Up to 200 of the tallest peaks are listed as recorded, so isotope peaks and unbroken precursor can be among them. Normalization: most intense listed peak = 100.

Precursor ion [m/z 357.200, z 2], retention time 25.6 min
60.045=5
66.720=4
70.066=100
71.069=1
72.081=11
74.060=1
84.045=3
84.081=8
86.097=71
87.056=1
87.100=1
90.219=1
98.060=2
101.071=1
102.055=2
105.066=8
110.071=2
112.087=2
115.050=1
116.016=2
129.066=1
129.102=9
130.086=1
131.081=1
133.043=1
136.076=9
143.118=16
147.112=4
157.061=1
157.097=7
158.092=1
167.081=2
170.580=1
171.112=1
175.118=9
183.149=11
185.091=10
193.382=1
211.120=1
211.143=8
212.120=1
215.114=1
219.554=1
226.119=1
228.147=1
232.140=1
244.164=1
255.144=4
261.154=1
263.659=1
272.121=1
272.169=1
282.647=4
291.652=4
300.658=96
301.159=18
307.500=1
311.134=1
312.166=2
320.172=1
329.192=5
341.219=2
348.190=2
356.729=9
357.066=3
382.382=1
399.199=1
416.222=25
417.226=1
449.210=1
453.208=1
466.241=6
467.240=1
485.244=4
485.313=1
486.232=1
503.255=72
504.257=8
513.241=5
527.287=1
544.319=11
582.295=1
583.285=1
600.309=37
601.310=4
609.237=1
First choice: LPSSGPR, very strong
Intensity explained: 78% | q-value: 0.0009 | Measured neutral mass: 712.385 Da
Matched peaks:
immonium S 60.045
immonium P 70.066
immonium P isotope 71.069
immonium L/I 86.097
immonium L/I isotope 87.100
immonium R-NH3 112.087
internal PS-CO 157.097
y1-NH3 158.092
internal PS-H2O 167.081
y1 175.118
a2 183.149
internal PS 185.091
b2 211.143
y2-NH3 255.144
internal PSS 272.121
y2 272.169
y6-H2O^2+ 291.652
y6^2+ 300.658
y6^2+ isotope 301.159
y3-NH3 312.166
y3 329.192
precursor-H2O^2+ 348.190
y4-NH3 399.199
y4 416.222
y4 isotope 417.226
y5-H2O 485.244
y5-NH3 486.232
y5 503.255
y5 isotope 504.257
y6-H2O 582.295
y6-NH3 583.285
y6 600.309
y6 isotope 601.310

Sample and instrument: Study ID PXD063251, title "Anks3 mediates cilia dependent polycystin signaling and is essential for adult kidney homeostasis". This one is from Mus musculus. Conditions of this sample: strain: Pkd1 flox/flox; Pax8rtTA; TetOCre; material: primary kidney cell culture; extract: anti-Anks3 immunoprecipitate, 75 kDa gel band. Digestion was done with trypsin. Source instrument: Q Exactive Plus.